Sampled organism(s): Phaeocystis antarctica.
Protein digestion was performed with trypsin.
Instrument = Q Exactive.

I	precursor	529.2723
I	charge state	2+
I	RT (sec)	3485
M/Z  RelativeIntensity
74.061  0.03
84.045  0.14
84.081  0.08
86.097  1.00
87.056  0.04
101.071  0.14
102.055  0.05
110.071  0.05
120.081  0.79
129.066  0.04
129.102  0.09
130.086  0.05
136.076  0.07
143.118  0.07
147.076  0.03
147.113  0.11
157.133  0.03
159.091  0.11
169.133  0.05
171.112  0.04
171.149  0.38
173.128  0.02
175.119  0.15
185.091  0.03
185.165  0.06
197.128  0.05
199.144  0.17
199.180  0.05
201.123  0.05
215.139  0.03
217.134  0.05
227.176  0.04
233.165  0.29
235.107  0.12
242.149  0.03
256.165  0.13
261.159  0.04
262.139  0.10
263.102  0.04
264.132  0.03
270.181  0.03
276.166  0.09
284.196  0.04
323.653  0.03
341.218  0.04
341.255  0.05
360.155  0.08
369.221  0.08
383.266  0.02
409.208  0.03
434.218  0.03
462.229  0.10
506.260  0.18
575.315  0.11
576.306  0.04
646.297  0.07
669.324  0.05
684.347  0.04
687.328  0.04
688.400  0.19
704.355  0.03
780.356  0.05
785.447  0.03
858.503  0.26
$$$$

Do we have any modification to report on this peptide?
No, nothing to report.

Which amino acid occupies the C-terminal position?
Lysine (K).

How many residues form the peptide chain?
Residue count: 8.

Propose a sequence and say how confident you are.
1) FIQYPFDK | confident

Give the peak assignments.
[(86.097, "immonium L/I"), (120.081, "immonium F"), (233.165, "a2"), (506.260, "y4"), (84.045, "immonium Q-NH3"), (101.071, "immonium Q"), (235.107, "FD-CO internal"), (147.113, "y1"), (262.139, "y2"), (129.102, "y1-H2O"), (360.155, "PFD internal"), (84.081, "immonium K-NH3"), (136.076, "immonium Y"), (130.086, "y1-NH3"), (780.356, "y6-NH3"), (669.324, "y5"), (263.102, "FD internal"), (261.159, "b2"), (242.149, "IQ internal"), (409.208, "y3")]

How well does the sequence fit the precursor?
Taking 529.2713 as the calculated m/z, the error equals +1.9 ppm.

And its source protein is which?
Uncharacterized protein (PANT1444_LOCUS16138, A0A7S0HTD7), residues 29 to 36.